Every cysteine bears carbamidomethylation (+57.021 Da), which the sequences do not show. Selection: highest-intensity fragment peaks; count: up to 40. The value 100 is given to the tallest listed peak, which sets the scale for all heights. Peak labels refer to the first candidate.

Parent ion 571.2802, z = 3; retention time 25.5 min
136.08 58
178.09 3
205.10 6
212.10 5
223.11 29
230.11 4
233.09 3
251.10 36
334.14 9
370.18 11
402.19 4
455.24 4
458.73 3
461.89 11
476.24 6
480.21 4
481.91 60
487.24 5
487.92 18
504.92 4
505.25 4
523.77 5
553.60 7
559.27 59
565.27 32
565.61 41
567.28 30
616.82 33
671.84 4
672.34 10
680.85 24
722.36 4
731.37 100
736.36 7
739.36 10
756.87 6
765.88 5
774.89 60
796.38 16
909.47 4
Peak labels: 739.36 [y7], 370.18 [y7²⁺], 796.38 [y8 +G], 909.47 [y9 +I], 455.24 [y9²⁺], 523.77 [y10²⁺ +H], 567.28 [y11²⁺ +S], 616.82 [y12²⁺ +V], 680.85 [y13²⁺ +Q], 731.37 [y14²⁺ +T], 487.92 [y14³⁺], 774.89 [y15²⁺ +S], 251.10 [b2 +YS], 480.21 [b4 +TQ], 402.19 [b7²⁺ +VSH], 458.73 [b8²⁺ +I], 487.24 [b9²⁺ +G], 671.84 [y13-H2O²⁺], 672.34 [y13-NH3²⁺], 722.36 [y14-H2O²⁺], 765.88 [y15-H2O²⁺], 233.09 [b2-H2O], 334.14 [b3-H2O], 223.11 [a2], 565.27 [precursor-H2O³⁺], 565.61 [precursor-NH3³⁺], 212.10 [internal GPG], 230.11 [internal TQ], 136.08 [Imm-Y]
Peptide matches: {"YSTQVSHIGPGTYSSK": "confident, 99%"}
Molecular formula: C75H114N20O26; Calculated monoisotopic mass: 1710.8213 Da; Mass error: -1.5 ppm

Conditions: Experimental condition: run type: standard. Fragmentation mode: HCD. These are synthetic peptides, not a digest.